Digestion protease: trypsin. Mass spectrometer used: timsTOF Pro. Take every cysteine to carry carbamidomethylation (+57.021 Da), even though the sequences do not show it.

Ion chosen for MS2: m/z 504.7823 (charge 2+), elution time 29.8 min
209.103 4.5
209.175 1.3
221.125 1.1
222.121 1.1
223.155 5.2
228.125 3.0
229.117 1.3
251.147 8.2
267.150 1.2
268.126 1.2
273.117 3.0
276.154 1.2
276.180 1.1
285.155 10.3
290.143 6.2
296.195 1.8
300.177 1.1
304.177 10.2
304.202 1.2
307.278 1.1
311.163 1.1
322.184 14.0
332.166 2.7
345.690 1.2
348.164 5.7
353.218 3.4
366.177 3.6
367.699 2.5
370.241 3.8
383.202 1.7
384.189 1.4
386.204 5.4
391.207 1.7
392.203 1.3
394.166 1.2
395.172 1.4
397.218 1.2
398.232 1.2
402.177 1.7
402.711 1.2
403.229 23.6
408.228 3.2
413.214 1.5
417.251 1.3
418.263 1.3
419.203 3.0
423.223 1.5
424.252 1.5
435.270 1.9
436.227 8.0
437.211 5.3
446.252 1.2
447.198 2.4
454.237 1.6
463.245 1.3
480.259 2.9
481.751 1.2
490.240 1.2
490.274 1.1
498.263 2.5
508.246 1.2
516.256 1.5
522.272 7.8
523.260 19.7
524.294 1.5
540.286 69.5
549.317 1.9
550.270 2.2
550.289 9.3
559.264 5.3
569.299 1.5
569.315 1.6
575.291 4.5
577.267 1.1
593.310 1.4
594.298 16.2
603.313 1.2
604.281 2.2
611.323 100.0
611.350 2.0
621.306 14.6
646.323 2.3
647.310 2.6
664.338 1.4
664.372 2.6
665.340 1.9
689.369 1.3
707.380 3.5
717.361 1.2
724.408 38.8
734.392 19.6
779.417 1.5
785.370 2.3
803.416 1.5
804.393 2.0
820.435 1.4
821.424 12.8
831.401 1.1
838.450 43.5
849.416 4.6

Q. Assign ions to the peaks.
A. 290.143 is y2; 403.229 is y3; 540.286 is y4; 611.323 is y5; 724.408 is y6; 838.450 is y7; 285.155 is b3; 273.117 is y2-NH3; 386.204 is y3-NH3; 522.272 is y4-H2O; 523.260 is y4-NH3; 593.310 is y5-H2O; 594.298 is y5-NH3; 707.380 is y6-NH3; 820.435 is y7-H2O; 821.424 is y7-NH3; 268.126 is b3-NH3; 209.103 is internal-AH; 223.155 is internal-HL-CO; 229.117 is internal-LD; 251.147 is internal-HL; 322.184 is internal-LAH; 366.177 is internal-HLD; 435.270 is internal-LAHL; 436.227 is internal-NLAH; 437.211 is internal-AHLD

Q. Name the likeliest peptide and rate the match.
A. GLNLAHLDR
Est. probability: 0.99
Not ruled out: none